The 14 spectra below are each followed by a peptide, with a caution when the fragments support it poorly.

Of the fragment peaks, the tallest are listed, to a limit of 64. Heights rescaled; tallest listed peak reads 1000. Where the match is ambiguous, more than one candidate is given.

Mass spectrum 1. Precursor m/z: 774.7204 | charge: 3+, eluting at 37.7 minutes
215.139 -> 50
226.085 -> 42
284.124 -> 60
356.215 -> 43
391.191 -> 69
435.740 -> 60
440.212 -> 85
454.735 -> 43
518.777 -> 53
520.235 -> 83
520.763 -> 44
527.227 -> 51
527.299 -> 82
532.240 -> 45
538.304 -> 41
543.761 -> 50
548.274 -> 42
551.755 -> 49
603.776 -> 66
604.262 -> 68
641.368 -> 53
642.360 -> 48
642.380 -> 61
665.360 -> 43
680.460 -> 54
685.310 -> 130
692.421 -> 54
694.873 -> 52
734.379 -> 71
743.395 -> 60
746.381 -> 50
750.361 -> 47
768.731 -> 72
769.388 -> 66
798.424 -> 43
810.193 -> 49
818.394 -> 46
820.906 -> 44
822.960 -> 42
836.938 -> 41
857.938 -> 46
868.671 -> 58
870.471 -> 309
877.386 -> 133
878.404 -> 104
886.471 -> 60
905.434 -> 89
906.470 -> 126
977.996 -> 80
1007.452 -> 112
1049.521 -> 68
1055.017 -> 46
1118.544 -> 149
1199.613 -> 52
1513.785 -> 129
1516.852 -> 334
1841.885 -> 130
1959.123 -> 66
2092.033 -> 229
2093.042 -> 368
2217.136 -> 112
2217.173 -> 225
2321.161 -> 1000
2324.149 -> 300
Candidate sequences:
- TQHLSNDHIC(cam)YFLYQILR selected as M+1 (prob. 55%)
Ions assigned: 603.776 b10++, 685.310 b11++, 692.421 y5, 694.873 y10++, 820.906 y12++, 977.996 y15++, 1841.885 y14, 2092.033 y16, 2093.042 y16 13C, 2321.161 precursor

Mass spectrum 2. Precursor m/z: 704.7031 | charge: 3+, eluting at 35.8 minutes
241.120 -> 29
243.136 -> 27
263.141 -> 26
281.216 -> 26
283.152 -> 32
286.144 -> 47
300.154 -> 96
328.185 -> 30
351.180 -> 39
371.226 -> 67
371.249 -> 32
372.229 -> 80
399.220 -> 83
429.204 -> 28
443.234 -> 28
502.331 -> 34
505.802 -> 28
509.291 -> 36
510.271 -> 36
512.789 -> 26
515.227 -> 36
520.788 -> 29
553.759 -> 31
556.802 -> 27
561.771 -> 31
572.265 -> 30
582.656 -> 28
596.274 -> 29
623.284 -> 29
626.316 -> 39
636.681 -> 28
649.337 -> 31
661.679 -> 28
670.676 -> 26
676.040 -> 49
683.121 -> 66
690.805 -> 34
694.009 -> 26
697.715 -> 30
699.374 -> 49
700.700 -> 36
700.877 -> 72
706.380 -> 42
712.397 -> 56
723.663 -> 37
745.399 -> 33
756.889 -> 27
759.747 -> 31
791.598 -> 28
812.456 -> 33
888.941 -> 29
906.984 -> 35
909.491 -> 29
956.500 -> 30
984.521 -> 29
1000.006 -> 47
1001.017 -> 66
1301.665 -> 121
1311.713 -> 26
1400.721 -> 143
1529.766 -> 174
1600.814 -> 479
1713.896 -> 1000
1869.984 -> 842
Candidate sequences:
- LEGVLAEVAQH(cam)YQDTLIR (prob. 55%)
- LEGVLAEVAQHYQD(cam)TLIR (prob. 10%)
The site of the modification is ambiguous.
Ions assigned (first sequence): 243.136 b2, 300.154 b3, 371.226 a4, 399.220 b4, 502.331 y4, 700.877 y11++, 712.397 b7, 756.889 y12-NH3++, 906.984 y15++, 1000.006 y17++, 1301.665 y10, 1400.721 y11, 1529.766 y12, 1600.814 y13, 1713.896 y14, 1869.984 y16

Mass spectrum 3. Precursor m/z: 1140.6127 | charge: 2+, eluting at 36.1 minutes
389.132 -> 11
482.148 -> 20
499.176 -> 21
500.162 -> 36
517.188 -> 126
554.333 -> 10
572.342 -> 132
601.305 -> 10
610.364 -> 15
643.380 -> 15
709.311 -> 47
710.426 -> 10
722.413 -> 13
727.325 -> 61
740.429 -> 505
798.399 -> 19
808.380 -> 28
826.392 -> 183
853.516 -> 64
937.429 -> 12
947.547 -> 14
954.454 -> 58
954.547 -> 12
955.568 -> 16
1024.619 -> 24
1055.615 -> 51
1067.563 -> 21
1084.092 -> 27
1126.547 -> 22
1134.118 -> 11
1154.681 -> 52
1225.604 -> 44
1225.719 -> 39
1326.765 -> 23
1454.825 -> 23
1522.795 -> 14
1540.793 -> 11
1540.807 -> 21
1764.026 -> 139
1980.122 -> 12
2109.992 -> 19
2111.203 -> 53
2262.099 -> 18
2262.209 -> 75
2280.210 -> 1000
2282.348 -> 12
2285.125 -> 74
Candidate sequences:
- N(deam)GESQPLVQTAVTTIPAPTNLK (prob. 99%)
Modifications: deamidation on N1 | Theoretical neutral mass: 2279.2009 Da
Ions assigned: 389.132 b4, 499.176 b5-H2O, 500.162 b5-NH3, 517.188 b5, 554.333 y5-H2O, 572.342 y5, 643.380 y6, 709.311 b7-H2O, 722.413 y7-H2O, 727.325 b7, 740.429 y7, 798.399 a8, 808.380 b8-H2O, 826.392 b8, 853.516 y8, 937.429 b9-NH3, 954.454 b9, 1055.615 y10, 1126.547 b11, 1154.681 y11, 1225.604 b12, 1225.719 y12, 1326.765 y13, 1454.825 y14, 1522.795 b15-H2O, 1540.793 b15, 1764.026 y17, 2280.210 precursor

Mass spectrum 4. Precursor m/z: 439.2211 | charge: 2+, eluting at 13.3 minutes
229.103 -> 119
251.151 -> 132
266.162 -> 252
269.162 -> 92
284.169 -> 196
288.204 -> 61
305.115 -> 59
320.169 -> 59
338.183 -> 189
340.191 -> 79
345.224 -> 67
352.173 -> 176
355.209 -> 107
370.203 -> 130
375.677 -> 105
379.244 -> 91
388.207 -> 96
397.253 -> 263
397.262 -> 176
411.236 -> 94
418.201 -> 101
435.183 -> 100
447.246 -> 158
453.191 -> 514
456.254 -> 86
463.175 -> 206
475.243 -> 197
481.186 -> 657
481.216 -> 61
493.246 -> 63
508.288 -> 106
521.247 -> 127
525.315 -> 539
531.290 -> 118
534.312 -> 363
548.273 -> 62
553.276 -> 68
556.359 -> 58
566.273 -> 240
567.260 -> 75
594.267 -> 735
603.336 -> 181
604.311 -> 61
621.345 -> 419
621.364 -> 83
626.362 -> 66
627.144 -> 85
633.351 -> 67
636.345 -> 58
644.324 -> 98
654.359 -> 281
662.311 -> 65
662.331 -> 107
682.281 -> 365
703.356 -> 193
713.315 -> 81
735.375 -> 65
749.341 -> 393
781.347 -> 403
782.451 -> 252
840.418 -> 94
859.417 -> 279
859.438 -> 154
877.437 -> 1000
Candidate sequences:
- C(pyrocam)ISHLHK (prob. 70%)
Ions assigned: 229.103 a2, 266.162 y2-H2O, 284.169 y2, 320.169 internal ISH-H2O, 338.183 internal ISH, 379.244 y3-H2O, 388.207 internal HLH, 397.253 y3, 453.191 a4, 463.175 b4-H2O, 481.186 b4, 534.312 y4, 566.273 a5, 594.267 b5, 603.336 y5-H2O, 604.311 y5-NH3, 621.345 y5, 713.315 b6-H2O

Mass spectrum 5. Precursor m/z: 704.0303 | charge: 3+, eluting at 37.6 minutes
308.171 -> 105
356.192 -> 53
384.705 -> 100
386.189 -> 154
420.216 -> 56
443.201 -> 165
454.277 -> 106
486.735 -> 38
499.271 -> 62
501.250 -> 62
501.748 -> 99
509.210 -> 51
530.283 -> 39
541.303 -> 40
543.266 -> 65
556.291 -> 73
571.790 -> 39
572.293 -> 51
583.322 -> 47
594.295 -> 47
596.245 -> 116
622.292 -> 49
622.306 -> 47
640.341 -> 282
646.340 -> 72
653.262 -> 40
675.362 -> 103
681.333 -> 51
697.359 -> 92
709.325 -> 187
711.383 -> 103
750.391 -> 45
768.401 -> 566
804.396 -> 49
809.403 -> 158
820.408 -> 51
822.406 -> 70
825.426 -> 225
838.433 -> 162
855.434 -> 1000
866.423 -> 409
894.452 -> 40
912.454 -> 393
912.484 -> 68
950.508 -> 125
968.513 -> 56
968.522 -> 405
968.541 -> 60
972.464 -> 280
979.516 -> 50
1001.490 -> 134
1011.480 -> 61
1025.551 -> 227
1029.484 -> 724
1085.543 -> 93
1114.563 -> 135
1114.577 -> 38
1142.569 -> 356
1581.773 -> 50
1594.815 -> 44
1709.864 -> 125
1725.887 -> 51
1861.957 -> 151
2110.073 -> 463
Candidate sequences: not identified

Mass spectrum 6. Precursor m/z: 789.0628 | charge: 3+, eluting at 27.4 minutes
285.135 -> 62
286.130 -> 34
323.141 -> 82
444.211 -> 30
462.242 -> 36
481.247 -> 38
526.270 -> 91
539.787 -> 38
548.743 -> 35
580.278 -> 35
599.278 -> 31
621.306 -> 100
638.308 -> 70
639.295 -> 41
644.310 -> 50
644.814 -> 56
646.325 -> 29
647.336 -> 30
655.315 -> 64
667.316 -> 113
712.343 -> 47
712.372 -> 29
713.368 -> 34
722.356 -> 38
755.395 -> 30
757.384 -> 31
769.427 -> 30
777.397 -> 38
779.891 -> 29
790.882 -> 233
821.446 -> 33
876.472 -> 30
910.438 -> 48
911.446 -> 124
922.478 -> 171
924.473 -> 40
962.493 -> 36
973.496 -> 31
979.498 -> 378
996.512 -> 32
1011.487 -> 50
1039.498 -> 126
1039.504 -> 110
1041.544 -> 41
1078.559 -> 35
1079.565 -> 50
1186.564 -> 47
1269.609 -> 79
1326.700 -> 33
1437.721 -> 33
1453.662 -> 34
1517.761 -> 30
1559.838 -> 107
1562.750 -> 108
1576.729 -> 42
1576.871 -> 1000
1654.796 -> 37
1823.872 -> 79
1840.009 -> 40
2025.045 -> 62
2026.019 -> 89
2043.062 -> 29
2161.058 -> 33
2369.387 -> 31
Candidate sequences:
- GQHVTGSPFQFTVGPLGEGGAH(cam)K (prob. 65%)
Ions assigned: 323.141 b3, 481.247 y10-H2O++, 526.270 y5, 539.787 y11++, 580.278 b6, 621.306 internal PFQFT, 644.310 b12++, 644.814 b12++ 13C, 655.315 y6, 667.316 b7, 712.343 y7, 722.356 b14++, 911.446 b9, 922.478 y9, 979.498 y10, 1039.498 b10, 1078.559 y11, 1186.564 b11, 1269.609 b12-H2O, 1326.700 y13, 1437.721 y14-NH3, 2025.045 y20-H2O, 2026.019 y20-NH3, 2043.062 y20

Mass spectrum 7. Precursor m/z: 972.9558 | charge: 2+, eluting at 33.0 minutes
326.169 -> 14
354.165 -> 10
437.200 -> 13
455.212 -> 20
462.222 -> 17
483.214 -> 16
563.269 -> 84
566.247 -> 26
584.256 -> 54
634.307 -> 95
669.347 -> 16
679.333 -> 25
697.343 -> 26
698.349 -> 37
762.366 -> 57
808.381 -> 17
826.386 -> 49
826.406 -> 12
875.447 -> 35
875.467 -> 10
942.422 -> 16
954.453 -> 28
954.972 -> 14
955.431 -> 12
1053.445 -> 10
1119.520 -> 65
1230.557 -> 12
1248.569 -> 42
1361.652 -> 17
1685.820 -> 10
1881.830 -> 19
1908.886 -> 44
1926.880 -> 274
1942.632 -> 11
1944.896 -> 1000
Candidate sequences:
- TQ(-nh3)LEELEDELQATEDAK (prob. 70%)
Ions assigned: 326.169 b3, 354.165 internal Q(-nh3)LE, 437.200 b4-H2O, 455.212 b4, 462.222 y4, 483.214 internal Q(-nh3)LEE, 563.269 y5, 566.247 b5-H2O, 584.256 b5, 634.307 y6, 669.347 a6, 679.333 b6-H2O, 697.343 b6, 762.366 y7, 808.381 b7-H2O, 826.386 b7, 875.447 y8, 1119.520 y10, 1230.557 y11-H2O, 1248.569 y11, 1361.652 y12, 1944.896 precursor

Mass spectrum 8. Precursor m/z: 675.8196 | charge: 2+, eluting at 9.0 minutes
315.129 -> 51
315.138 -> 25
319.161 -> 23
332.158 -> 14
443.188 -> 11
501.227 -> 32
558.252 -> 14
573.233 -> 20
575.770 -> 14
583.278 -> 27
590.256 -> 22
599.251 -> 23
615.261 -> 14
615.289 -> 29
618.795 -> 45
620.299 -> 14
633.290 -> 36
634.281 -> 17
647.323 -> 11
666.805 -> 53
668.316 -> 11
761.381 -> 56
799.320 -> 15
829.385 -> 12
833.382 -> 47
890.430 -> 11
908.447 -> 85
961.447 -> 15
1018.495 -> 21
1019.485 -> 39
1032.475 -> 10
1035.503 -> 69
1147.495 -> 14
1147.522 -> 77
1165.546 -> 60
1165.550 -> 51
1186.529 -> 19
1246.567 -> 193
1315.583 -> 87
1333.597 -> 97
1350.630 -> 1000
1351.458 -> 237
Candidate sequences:
- NAEQFKDQAD(cam)K (prob. 40%)
- NAEQFKDQADK(cam) (prob. 30%)
The site of the modification is ambiguous.
Ions assigned (first sequence): 315.129 b3, 319.161 y2, 443.188 b4, 501.227 y4-NH3, 573.233 b5-NH3, 583.278 y9++, 590.256 b5, 618.795 y10++, 633.290 y5, 666.805 precursor-H2O++, 761.381 y6, 833.382 b7, 890.430 y7-H2O, 908.447 y7, 961.447 b8, 1018.495 y8-H2O, 1019.485 y8-NH3, 1032.475 b9, 1165.550 y9, 1350.630 precursor

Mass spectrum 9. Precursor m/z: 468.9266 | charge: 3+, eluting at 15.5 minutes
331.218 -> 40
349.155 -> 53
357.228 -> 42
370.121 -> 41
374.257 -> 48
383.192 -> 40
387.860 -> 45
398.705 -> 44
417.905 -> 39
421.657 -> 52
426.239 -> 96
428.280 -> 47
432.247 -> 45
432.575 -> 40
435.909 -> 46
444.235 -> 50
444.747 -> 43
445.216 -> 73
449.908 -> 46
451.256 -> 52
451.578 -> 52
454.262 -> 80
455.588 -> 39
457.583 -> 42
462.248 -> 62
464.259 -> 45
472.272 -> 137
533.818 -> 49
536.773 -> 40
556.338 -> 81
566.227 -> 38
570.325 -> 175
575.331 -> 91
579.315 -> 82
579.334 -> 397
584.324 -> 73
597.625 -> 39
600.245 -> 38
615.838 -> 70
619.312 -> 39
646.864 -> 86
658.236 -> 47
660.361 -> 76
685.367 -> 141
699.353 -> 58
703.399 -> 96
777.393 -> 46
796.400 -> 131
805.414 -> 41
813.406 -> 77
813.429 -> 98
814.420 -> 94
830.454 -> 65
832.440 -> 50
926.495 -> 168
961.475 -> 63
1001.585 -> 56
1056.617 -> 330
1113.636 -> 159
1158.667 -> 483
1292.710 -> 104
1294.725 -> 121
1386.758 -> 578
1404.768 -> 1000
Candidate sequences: none found

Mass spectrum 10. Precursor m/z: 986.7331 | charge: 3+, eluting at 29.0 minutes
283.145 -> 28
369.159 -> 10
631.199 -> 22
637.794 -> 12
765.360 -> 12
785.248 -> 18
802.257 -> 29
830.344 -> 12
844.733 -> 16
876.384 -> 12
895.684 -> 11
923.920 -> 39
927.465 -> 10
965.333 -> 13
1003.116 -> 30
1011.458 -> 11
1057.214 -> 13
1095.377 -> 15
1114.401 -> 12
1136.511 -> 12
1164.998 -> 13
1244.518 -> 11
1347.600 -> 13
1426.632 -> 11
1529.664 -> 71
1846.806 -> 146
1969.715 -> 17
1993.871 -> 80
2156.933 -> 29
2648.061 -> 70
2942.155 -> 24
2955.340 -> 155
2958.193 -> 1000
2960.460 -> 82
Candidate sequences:
- YFC(cam)C(cam)GNYFPGYPC(cam)YGTNFH(cam)GTYR (prob. 35%)
Ions assigned: 283.145 a2, 631.199 b4, 785.248 b6-NH3, 965.333 b7, 1095.377 b8-NH3, 1244.518 y20++, 1529.664 y12, 1846.806 y15, 1993.871 y16, 2156.933 y17, 2648.061 y21, 2958.193 precursor

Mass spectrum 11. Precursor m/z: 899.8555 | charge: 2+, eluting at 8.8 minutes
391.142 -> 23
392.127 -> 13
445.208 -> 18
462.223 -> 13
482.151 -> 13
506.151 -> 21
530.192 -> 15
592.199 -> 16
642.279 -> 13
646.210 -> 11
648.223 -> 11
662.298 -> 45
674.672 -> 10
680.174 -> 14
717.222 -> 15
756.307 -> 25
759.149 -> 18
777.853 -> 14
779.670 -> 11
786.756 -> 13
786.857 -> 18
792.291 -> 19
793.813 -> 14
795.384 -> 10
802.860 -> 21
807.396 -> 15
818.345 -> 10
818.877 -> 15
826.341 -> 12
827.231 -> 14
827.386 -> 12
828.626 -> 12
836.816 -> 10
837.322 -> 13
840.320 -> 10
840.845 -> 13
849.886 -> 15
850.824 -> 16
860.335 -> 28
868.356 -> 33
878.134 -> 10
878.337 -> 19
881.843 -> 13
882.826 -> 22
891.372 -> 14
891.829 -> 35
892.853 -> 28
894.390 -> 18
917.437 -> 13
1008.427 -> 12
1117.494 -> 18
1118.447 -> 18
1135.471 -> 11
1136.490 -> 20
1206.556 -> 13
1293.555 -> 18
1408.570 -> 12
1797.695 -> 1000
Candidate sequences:
- M(ox)QN(deam)DSAENETAEGEEK (prob. 45%)
- M(ox)QNDSAENETAEGEEK selected as M+1 (prob. 30%)
- M(ox)Q(deam)NDSAENETAEGEEK (prob. 5%)
Ions assigned (first sequence): 462.223 y4, 506.151 b4, 646.210 b6-H2O, 662.298 y6, 826.341 y15++, 1118.447 y10-NH3, 1135.471 y10, 1293.555 y12, 1408.570 y13

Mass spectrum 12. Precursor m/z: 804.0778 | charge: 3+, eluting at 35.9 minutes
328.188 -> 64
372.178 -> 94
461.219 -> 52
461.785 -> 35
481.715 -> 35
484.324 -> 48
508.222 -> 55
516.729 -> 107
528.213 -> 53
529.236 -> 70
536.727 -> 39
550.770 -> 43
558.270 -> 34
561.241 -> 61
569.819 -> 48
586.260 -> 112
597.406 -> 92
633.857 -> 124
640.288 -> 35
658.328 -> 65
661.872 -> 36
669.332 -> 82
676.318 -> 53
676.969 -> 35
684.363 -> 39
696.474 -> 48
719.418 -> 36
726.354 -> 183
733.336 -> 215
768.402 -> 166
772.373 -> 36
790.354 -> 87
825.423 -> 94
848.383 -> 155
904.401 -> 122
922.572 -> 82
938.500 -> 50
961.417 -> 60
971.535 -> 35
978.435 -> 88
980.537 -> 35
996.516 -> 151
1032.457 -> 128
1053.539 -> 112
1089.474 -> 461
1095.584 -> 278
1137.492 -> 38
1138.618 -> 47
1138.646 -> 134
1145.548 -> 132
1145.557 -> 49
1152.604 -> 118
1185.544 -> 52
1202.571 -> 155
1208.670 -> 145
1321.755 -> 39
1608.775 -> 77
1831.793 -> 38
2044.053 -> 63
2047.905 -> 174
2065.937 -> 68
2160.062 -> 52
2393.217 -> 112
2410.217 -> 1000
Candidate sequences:
- (cam)-HIDYFNNQIIVDLVEQQHK (prob. 30%)
- H(cam)IDYFNNQIIVDLVEQQHK (prob. 30%)
- HID(cam)YFNNQIIVDLVEQQHK (prob. 10%)
The site of the modification is ambiguous.
Ions assigned (first sequence): 328.188 internal IVD, 536.727 b8-NH3++, 558.270 a4, 586.260 b4, 658.328 b10++, 669.332 y5, 733.336 b5, 768.402 y6, 961.417 b7, 996.516 y8, 1089.474 b8, 1095.584 y9, 1185.544 b9-NH3, 1202.571 b9, 1208.670 y10, 1321.755 y11, 2410.217 precursor

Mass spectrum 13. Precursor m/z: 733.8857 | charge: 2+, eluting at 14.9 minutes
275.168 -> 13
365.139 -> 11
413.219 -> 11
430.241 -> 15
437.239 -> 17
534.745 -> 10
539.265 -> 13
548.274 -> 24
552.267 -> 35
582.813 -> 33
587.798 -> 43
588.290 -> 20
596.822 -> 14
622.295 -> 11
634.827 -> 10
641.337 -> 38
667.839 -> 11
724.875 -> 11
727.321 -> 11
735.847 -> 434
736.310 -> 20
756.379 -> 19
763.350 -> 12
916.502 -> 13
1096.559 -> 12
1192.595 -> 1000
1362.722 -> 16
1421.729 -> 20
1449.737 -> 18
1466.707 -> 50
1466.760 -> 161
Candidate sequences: unidentified

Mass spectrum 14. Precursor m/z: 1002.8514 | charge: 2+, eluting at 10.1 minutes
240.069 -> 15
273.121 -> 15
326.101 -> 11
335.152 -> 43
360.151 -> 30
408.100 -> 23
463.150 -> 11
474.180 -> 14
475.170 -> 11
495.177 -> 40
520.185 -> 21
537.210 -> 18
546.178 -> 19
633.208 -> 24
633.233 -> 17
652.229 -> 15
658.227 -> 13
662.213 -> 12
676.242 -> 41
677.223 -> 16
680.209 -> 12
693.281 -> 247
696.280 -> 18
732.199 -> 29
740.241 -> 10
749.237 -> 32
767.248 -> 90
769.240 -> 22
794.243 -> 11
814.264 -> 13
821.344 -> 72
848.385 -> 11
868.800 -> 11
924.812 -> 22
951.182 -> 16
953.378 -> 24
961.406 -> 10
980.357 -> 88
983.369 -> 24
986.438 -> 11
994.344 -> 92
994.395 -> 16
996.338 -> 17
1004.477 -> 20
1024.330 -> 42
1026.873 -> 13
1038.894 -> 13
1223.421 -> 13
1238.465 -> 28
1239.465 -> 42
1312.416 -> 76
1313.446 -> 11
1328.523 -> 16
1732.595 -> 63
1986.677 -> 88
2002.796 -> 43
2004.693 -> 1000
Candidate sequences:
- (cam)-TNSC(cam)C(cam)SPC(cam)C(cam)QPTC(cam)C(cam)R (prob. 70%)
Ions assigned: 273.121 b2, 335.152 y2, 360.151 b3, 408.100 internal SC(cam)C(cam), 495.177 y3, 520.185 b4, 546.178 internal PC(cam)C(cam)Q, 662.213 b5-H2O, 676.242 y5-NH3, 680.209 b5, 693.281 y5, 749.237 b6-H2O, 767.248 b6, 814.264 y12-H2O++, 821.344 y6, 994.344 precursor-NH3++, 996.338 a8, 1024.330 b8, 1238.465 y9, 1239.465 y9 13C, 1312.416 b10, 1732.595 y13, 2004.693 precursor

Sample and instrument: The sample is from Mus musculus. The sample: material: bone marrow myeloma cells; treatment: immunoprecipitation with anti-YBX1 antibody; extract: YBX1 immunoprecipitate, in-gel trypsin digest. The enzyme used for digestion was trypsin. The measurements used Q Exactive HF as the mass spectrometer and CID for fragmentation.